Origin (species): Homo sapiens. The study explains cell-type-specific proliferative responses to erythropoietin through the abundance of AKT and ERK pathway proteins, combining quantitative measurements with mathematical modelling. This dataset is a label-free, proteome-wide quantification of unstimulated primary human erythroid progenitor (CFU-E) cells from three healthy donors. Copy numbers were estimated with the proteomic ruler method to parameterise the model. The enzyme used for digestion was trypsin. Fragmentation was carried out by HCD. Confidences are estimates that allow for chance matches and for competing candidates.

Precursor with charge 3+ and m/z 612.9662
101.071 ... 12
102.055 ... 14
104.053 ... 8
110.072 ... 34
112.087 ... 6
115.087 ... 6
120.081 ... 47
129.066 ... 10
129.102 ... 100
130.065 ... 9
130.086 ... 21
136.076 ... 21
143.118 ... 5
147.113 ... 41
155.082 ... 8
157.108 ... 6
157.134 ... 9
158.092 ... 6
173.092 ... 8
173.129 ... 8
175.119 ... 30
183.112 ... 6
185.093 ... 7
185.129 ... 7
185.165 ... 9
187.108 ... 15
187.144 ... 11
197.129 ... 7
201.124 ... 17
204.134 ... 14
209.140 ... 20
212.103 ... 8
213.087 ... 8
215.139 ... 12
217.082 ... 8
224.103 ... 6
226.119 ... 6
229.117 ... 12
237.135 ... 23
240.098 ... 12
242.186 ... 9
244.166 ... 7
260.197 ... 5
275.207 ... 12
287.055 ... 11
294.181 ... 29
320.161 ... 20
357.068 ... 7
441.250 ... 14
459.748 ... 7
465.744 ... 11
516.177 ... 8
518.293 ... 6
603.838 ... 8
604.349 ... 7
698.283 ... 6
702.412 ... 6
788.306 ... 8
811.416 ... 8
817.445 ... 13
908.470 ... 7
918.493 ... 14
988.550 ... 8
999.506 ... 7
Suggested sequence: QQEM[+15.9949]MAALTDAIQDKK
P(correct): 80%
Lower-ranked matches: QQEMM[+15.9949]AALTDAIQDKK (10%)
Same sequence; the site is what is uncertain.
Protein: Stalled ribosome sensor GCN1 (GCN1, Q92616)
Protein's organism: Homo sapiens
Observed mass: 1835.877 Da
Peak annotations, assuming the first:
101.071 ... 12 (a1)
102.055 ... 14 (Imm-E)
104.053 ... 8 (Imm-M)
110.072 ... 34 (none)
112.087 ... 6 (none)
115.087 ... 6 (none)
120.081 ... 47 (none)
129.066 ... 10 (none)
129.102 ... 100 (y1-H2O)
130.065 ... 9 (none)
130.086 ... 21 (y1-NH3)
136.076 ... 21 (none)
143.118 ... 5 (none)
147.113 ... 41 (y1)
155.082 ... 8 (none)
157.108 ... 6 (none)
157.134 ... 9 (none)
158.092 ... 6 (none)
173.092 ... 8 (none)
173.129 ... 8 (none)
175.119 ... 30 (none)
183.112 ... 6 (none)
185.093 ... 7 (none)
185.129 ... 7 (none)
185.165 ... 9 (none)
187.108 ... 15 (y3-NH3 2+)
187.144 ... 11 (none)
197.129 ... 7 (none)
201.124 ... 17 (none)
204.134 ... 14 (none)
209.140 ... 20 (none)
212.103 ... 8 (none)
213.087 ... 8 (none)
215.139 ... 12 (none)
217.082 ... 8 (none)
224.103 ... 6 (none)
226.119 ... 6 (none)
229.117 ... 12 (none)
237.135 ... 23 (none)
240.098 ... 12 (b2-NH3)
242.186 ... 9 (none)
244.166 ... 7 (none)
260.197 ... 5 (none)
275.207 ... 12 (y2)
287.055 ... 11 (none)
294.181 ... 29 (none)
320.161 ... 20 (none)
357.068 ... 7 (none)
441.250 ... 14 (none)
459.748 ... 7 (y8 2+)
465.744 ... 11 (none)
516.177 ... 8 (b4-NH3)
518.293 ... 6 (y4)
603.838 ... 8 (none)
604.349 ... 7 (none)
698.283 ... 6 (none)
702.412 ... 6 (y6)
788.306 ... 8 (b7-H2O)
811.416 ... 8 (none)
817.445 ... 13 (y7)
908.470 ... 7 (none)
918.493 ... 14 (y8)
988.550 ... 8 (none)
999.506 ... 7 (none)